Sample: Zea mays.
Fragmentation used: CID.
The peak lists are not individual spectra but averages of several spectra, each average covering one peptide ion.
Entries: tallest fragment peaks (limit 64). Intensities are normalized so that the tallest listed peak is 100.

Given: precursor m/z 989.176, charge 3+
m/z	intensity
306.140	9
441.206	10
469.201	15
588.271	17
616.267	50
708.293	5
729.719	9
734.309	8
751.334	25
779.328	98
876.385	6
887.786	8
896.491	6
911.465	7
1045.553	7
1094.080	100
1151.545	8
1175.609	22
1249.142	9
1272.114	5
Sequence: AYAYFYPPSNPNFQGLPDEKPPLLVK
Match confidence: toss-up, 60%
Fragment ions:
* 1094.080 = y20²⁺
* 779.328 = b6
* 616.267 = b5
* 751.334 = a6
* 1175.609 = y21²⁺
* 588.271 = a5
* 469.201 = b4
* 441.206 = a4
* 306.140 = b3
* 1249.142 = y22²⁺
* 1045.553 = y19²⁺
* 876.385 = b7
* 896.491 = y16²⁺